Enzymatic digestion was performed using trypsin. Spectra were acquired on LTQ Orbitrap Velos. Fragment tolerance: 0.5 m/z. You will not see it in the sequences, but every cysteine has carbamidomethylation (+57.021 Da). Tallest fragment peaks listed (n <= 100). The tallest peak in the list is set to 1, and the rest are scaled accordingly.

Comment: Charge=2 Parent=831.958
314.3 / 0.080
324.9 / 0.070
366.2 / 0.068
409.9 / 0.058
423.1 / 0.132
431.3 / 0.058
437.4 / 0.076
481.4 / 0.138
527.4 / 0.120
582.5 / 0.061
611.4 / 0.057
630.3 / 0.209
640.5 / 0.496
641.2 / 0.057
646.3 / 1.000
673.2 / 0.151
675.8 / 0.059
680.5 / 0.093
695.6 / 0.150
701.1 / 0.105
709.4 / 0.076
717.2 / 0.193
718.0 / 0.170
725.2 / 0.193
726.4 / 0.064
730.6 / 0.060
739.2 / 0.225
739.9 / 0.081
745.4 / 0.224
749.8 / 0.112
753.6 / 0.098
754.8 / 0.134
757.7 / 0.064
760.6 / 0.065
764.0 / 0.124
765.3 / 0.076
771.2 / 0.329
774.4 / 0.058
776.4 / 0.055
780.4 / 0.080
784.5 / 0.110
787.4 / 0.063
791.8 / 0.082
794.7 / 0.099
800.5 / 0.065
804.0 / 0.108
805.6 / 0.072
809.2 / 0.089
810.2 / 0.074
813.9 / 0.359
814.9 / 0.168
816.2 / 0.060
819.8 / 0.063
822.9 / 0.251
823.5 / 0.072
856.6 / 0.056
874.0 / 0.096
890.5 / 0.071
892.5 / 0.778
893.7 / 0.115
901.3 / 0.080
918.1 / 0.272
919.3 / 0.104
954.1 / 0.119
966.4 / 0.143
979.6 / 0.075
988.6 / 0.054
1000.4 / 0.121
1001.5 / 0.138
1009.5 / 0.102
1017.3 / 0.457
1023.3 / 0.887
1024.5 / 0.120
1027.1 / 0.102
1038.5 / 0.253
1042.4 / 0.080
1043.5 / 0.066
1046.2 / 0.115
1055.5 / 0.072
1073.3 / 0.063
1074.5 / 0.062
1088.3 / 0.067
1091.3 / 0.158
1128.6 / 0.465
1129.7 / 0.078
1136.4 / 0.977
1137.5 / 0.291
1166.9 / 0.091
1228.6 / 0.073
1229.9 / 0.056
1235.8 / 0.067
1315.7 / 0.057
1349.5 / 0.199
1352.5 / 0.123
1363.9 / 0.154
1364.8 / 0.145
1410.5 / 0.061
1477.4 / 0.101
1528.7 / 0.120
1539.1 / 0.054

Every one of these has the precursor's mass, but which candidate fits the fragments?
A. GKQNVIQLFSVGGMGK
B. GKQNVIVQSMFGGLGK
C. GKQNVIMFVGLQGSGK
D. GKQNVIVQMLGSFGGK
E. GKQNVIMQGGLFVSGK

C
Compare the matched b and y ions: 11 for A, 14 for B, 19 for C, 11 for D and 14 for E.

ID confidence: confident
Interpreted peaks:
b4-H2O 409.9
b6 640.5
y7 646.3
y14++ 739.2
y8 745.4
b7 771.2
parent-H2O++ 822.9
y9 892.5
b8-NH3 901.3
b8 918.1
b8 13C 919.3
b9-NH3 1000.4
b9 1017.3
y10 1023.3
y11 1136.4
y11 13C 1137.5
b12 1315.7
y13 1349.5
y14 1477.4